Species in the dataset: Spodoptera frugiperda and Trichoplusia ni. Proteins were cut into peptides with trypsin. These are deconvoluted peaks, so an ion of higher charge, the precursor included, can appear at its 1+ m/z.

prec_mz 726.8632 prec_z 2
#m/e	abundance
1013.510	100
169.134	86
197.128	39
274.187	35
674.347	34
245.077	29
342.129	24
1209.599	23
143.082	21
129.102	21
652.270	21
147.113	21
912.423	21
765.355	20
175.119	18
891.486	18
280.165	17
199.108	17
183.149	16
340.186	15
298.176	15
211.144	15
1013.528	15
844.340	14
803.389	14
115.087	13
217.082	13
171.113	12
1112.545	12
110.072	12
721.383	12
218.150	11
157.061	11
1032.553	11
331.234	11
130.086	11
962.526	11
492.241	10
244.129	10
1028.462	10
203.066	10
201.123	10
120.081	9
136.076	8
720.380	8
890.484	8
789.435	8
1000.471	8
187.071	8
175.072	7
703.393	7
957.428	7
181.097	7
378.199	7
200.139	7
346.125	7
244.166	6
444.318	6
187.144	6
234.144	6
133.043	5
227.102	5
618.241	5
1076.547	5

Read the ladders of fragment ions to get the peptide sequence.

Precursor m/z = 726.8632, charge = 2+, neutral mass = 1451.712 Da.

y-ion ladder, read starting at the C-terminus, from H2O plus a proton (19.018):
y1 147.113: +128.095 = K
y2 234.144: +87.031 = S
y4 378.199: +144.055 = a gap consistent with G + S
y5 492.241: +114.042 = N
y6 652.270: +160.029 = C(+57.02)
y7 765.355: +113.085 = L/I
y8 912.423: +147.068 = F
y10 1112.545: +200.122 = a gap consistent with L/I + S, or T + V
y11 1209.599: +97.054 = P
The whole peptide (MH+) lies 243.12 above the last y ion, matching a gap consistent with D + K, or G + W, or R + S

We read the b series from the N-terminus, starting from a proton (1.007):
b2 143.082: +142.075 = possibly A + A
b3 244.129: +101.047 = T

Sequence with mass gaps: [gap 142.075]TP[gap 200.122]FLC(+57.02)N[gap 144.055]SK. L = Leu or Ile.

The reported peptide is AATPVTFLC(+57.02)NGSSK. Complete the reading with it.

The gap of 142.075 is AA, calculated 142.074.
The gap of 200.122 is VT, calculated 200.116.
The gap of 144.055 is GS, calculated 144.053.
Its calculated mass is 1451.708 Da, and the precursor gives 1451.712.

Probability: 99%
Peaks accounted for: a2 at 115.087; Imm-F at 120.081; y1-H2O at 129.102; y1-NH3 at 130.086; Imm-C(cam) at 133.043; b2 at 143.082; y1 at 147.113; y2 at 234.144; b3 at 244.129; internal TPV-H2O at 280.165; internal TPV at 298.176; y4 at 378.199; y5 at 492.241; y6 at 652.270; y7 at 765.355; y8 at 912.423; y10 at 1112.545; y11 at 1209.599